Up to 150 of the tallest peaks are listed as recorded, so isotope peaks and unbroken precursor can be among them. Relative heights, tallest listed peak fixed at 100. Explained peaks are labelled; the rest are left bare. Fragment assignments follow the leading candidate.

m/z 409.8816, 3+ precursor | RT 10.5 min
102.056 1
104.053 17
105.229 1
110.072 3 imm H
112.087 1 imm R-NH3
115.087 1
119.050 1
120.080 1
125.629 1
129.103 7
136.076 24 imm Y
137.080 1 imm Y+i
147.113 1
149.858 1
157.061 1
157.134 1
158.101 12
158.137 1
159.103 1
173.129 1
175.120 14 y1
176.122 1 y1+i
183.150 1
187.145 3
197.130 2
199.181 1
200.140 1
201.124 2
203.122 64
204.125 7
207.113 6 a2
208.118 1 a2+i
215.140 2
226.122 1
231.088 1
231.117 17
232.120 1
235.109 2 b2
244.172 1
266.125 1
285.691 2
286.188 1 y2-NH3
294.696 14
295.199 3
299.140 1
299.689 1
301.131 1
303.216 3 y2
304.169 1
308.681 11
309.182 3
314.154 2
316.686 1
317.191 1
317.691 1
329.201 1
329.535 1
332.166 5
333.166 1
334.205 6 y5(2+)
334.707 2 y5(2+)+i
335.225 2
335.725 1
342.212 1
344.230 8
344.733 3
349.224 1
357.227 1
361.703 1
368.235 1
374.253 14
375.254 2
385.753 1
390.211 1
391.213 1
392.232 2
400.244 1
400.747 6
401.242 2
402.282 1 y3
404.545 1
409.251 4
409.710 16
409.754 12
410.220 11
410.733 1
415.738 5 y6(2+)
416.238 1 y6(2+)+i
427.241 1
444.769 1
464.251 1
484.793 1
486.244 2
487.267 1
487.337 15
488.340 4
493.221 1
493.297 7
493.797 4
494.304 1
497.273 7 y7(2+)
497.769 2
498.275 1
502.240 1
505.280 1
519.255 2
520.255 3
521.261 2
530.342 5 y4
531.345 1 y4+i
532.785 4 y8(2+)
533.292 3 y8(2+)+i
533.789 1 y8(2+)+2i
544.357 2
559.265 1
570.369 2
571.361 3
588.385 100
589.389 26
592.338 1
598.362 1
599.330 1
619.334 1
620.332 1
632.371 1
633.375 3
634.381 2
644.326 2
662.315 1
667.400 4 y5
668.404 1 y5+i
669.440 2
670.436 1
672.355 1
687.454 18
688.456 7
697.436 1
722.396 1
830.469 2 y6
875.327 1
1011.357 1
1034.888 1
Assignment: YAYYHQVKR (prob. 99%)
Formula: C58H82N16O14
Precursor error: +2.7 ppm
Backbone bonds with an ion: 8 of 8
Neutral mass: 1226.623 Da

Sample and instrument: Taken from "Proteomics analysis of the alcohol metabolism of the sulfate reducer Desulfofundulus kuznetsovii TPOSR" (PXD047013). Source organism: Desulfofundulus sp. TPOSR. Sample details: strain: TPOSR (DSM 110707); genome: GCF_011393055.1; material: cells; treatment: lactate (20 mM) as electron donor; time: mid-exponential phase. Peptides were generated by digestion with trypsin. Fragment spectra were generated by HCD and measured on Orbitrap Exploris 480.